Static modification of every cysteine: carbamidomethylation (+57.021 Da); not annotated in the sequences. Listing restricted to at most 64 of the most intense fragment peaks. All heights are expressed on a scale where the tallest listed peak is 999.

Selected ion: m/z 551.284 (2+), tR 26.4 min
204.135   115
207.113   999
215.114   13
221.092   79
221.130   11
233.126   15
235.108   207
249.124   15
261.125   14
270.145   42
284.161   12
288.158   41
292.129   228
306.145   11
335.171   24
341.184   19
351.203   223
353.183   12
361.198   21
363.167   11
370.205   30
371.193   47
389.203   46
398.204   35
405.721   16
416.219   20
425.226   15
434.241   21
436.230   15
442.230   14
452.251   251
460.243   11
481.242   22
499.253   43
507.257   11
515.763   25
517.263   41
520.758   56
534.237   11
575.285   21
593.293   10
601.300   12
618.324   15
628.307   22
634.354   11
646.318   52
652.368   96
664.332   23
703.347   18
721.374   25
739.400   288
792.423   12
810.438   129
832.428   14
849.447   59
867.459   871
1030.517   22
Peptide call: AYGASK[+72.0211]TFGK [favoured, 75%]; other [outside chance, 25%]
Peak annotations: 204.135 [y2], 207.113 [a2], 221.092 [internal-YG], 221.130 [internal-TF-CO], 235.108 [b2], 249.124 [internal-TF], 270.145 [internal-SK[+72.0211]-H2O], 288.158 [internal-SK[+72.0211]], 292.129 [b3], 306.145 [internal-TFG], 335.171 [a4], 351.203 [y3], 361.198 [y6-H2O²⁺], 363.167 [b4], 370.205 [y6²⁺], 371.193 [internal-SK[+72.0211]T-H2O], 389.203 [internal-SK[+72.0211]T], 405.721 [y7²⁺], 425.226 [y8-H2O²⁺], 434.241 [y4-H2O], 452.251 [y4], 460.243 [internal-ASK[+72.0211]T], 507.257 [y9-NH3²⁺], 515.763 [y9²⁺], 634.354 [y5-H2O], 652.368 [y5], 739.400 [y6], 792.423 [y7-H2O], 810.438 [y7], 849.447 [y8-H2O], 867.459 [y8], 1030.517 [y9]

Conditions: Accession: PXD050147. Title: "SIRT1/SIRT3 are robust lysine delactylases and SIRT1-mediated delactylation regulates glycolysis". Material from Homo sapiens was analysed. Conditions of this sample: strain: HepG2; material: cells; health: hepatoblastoma; genotype: SIRT1 knockout; extract: lysine lactylation peptide enrichment (pan anti-Kla). Digestion of the proteins employed trypsin. Note that the data were acquired on Q Exactive HF with HCD fragmentation.